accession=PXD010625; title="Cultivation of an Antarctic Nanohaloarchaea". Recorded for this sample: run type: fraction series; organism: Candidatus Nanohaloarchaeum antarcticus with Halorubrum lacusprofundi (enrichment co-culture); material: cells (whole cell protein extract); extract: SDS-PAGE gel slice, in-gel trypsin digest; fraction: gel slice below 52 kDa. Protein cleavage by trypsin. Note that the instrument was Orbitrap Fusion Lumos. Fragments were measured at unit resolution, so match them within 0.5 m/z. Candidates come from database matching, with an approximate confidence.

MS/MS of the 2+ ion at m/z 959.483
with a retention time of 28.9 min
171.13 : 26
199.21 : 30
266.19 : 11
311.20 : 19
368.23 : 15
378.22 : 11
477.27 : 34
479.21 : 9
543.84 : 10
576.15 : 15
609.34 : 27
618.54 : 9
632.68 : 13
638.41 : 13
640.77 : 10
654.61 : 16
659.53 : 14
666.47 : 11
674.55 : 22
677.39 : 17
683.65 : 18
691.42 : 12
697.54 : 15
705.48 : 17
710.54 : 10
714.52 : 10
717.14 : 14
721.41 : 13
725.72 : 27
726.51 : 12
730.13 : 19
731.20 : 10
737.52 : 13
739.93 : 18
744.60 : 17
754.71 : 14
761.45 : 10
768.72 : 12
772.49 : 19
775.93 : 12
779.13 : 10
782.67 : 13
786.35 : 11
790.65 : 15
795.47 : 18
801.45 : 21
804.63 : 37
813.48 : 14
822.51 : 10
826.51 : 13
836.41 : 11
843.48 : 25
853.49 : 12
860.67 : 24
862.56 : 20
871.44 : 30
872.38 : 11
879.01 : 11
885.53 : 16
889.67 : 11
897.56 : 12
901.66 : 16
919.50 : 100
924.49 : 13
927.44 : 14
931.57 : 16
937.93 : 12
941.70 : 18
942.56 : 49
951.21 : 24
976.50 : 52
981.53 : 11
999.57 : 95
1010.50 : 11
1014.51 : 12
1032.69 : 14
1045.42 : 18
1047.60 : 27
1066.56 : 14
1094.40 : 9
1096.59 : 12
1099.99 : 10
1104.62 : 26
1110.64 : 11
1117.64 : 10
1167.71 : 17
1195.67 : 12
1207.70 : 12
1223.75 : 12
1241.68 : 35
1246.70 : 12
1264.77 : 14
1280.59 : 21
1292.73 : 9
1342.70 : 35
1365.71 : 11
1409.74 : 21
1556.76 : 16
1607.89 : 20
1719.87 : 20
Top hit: VVYDVTH(cam)KPPATIEYE
Confidence: 0.90
Modifications: carbamidomethylation on H7
Formula: C88H132N20O28
Theoretical neutral mass: 1916.9520 Da
Backbone bonds with an ion: 11 of 15
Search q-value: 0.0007
Residues the ladder does not order: P10-A11, I13-E14, Y15-E16
Fragment matches:
y2: 311.20
y7: 822.51
y8: 919.50
y9: 1047.60
y10: 1241.68
y11: 1342.70
y12^2: 721.41
y13: 1556.76
y13^2: 779.13
y14: 1719.87
y14^2: 860.67
b2: 199.21
b4: 477.27
b6: 677.39
b7: 871.44
b8: 999.57
b9: 1096.59
b11: 1264.77
b12: 1365.71
b14: 1607.89
b14^2: 804.63
b7-H2O: 853.49
b8-H2O: 981.53
b11-H2O: 1246.70
a2: 171.13
a7: 843.48
b7 iso1: 872.38